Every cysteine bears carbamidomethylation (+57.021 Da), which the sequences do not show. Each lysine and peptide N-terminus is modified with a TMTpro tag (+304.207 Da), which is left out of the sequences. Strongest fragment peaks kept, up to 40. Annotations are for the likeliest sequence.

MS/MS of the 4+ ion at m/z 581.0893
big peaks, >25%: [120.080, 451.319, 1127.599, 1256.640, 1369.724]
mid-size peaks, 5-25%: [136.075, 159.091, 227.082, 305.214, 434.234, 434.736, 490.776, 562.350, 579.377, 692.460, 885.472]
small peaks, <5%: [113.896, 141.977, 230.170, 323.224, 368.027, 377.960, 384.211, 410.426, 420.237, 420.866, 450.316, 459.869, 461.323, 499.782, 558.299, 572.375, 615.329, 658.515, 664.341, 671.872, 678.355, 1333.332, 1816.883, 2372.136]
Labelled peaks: immonium F 120.080, whole tag 305.214, b6-H2O^2+ 434.234, y1 451.319, b7-H2O^2+ 490.776, b7^2+ 499.782, y2-NH3 562.350, y2 579.377, y3 692.460, b6 885.472, b8 1127.599, b9 1256.640, b10 1369.724
Likeliest peptide: ASPHSTLEELFLLQK (99%)
Modified residues: only the fixed ones | Molecular formula: C94[13C]14H175N21[15N]4O30 | Calculated mass: 2320.3288 Da | Error: -0.3 ppm | Intensity explained: 74% | Cleavages seen: 8 of 14 | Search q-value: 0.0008 | Precursor neutral mass: 2320.328 Da | Termini: one end was not made by the enzyme

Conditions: The digesting enzyme was trypsin. Mass spectrometer used: Orbitrap Exploris 480. Peaks come from MaxQuant's processed lists, in which most multiply charged fragments are given as 1+.